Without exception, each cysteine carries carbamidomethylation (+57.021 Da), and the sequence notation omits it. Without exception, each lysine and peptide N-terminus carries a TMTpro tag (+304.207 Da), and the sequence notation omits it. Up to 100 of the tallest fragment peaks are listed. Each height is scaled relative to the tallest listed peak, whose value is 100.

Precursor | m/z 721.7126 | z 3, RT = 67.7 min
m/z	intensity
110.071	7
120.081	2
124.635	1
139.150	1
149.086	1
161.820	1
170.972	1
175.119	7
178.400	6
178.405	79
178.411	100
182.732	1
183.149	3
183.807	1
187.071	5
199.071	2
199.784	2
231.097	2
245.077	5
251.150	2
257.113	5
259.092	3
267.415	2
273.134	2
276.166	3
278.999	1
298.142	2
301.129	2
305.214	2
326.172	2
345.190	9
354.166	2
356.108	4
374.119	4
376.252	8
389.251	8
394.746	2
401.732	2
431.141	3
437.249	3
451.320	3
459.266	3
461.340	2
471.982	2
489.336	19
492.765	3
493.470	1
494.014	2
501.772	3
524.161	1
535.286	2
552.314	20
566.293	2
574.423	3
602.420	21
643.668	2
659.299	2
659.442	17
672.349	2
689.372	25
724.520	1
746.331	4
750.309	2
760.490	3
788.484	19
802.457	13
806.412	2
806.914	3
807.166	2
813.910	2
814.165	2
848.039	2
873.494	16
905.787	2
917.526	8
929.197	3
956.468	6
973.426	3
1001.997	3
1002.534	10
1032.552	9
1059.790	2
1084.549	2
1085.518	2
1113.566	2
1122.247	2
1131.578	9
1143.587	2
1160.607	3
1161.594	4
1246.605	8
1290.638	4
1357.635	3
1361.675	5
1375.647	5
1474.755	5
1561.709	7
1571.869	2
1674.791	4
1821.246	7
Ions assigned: 175.119 = y1 | 276.166 = y2 | 389.251 = y3 | 552.314 = y4 | 689.372 = y5 | 345.190 = y5^2 | 802.457 = y6 | 401.732 = y6^2 | 873.494 = y7 | 437.249 = y7^2 | 1002.534 = y8 | 501.772 = y8^2 | 1131.578 = y9 | 566.293 = y9^2 | 1246.605 = y10 | 1375.647 = y11 | 1561.709 = y13 | 1674.791 = y14 | 376.252 = b1 | 489.336 = b2 | 602.420 = b3 | 659.442 = b4 | 788.484 = b5 | 917.526 = b6 | 1032.552 = b7 | 1161.594 = b8 | 1290.638 = b9 | 1361.675 = b10 | 1474.755 = b11 | 806.412 = b12^2 | 535.286 = y4-17 | 672.349 = y5-17 | 492.765 = y8-18^2 | 1113.566 = y9-18 | 1357.635 = y11-18 | 1143.587 = b8-18 | 461.340 = a2 | 574.423 = a3 | 760.490 = a5 | 187.071 = internal-GE | 231.097 = internal-EE-28 | 245.077 = internal-ED | 251.150 = internal-LH | 259.092 = internal-EE | 273.134 = internal-HY-28 | 301.129 = internal-HY | 356.108 = internal-EED-18 | 374.119 = internal-EED | 431.141 = internal-GEED | 110.071 = imm(H) | 305.214 = tag ion | 806.914 = b12^2 M+1
Proposed peptide: ALLGEEDEEALHYLTR - 99%
Modifications: only the fixed ones; Chemical formula: C89[13C]7H152N22[15N]2O32; Calculated monoisotopic mass: 2162.1180 Da; Mass error: -0.9 ppm; Backbone bonds with an ion: 15 of 15; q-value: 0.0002; Protein: Protein SET (SET, Q01105); Location: 107-122; Species: Homo sapiens; Residues the ladder does not order: none

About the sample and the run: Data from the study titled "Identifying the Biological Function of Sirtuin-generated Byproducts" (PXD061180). The sample was taken from Homo sapiens. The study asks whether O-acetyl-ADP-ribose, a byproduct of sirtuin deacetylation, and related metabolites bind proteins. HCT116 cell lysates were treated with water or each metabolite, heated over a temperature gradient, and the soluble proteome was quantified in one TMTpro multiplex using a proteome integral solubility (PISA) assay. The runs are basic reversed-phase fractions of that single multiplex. Sample details: strain: HCT116; material: cell lysate; extract: soluble fraction after 48-58 °C heat gradient; multiplexed treatments: water control, O-acetyl-ADP-ribose, ADP-ribose, nicotinamide, NAD, AMP (1 mM each). The peptides come from proteins digested with trypsin. Acquired on Orbitrap Fusion Lumos with HCD.